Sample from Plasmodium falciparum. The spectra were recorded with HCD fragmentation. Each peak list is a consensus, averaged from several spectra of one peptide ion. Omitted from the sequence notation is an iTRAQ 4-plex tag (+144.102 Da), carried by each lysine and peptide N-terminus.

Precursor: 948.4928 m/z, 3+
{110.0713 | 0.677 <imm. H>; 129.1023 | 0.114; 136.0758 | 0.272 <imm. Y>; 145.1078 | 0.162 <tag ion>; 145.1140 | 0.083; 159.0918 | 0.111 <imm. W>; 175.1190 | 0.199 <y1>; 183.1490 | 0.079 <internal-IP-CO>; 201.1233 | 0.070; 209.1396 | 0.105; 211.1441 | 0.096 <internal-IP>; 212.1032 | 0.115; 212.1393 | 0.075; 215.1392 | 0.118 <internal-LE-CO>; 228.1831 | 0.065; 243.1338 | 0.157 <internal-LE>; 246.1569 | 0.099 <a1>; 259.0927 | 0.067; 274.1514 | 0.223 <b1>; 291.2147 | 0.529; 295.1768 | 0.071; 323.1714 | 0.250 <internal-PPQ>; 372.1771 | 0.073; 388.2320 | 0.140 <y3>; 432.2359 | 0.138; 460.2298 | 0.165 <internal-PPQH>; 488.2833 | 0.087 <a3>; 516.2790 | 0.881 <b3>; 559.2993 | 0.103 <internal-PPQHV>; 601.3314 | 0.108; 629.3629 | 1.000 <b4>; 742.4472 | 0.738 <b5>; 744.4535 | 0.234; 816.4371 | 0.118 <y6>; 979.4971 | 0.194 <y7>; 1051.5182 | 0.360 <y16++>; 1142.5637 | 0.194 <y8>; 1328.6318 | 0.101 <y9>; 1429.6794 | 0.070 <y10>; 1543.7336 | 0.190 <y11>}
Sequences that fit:
- ELEIIPPQHVNTWYYWLENVR (almost certain, 99%)
PTMs: only the fixed ones
Formula: C132[13C]3H195N32[15N]O35
Theoretical neutral mass: 2842.4564 Da
Explained intensity: 79%
Order taken from the database: L2-E3, P6-V10, W16-E18, N19-V20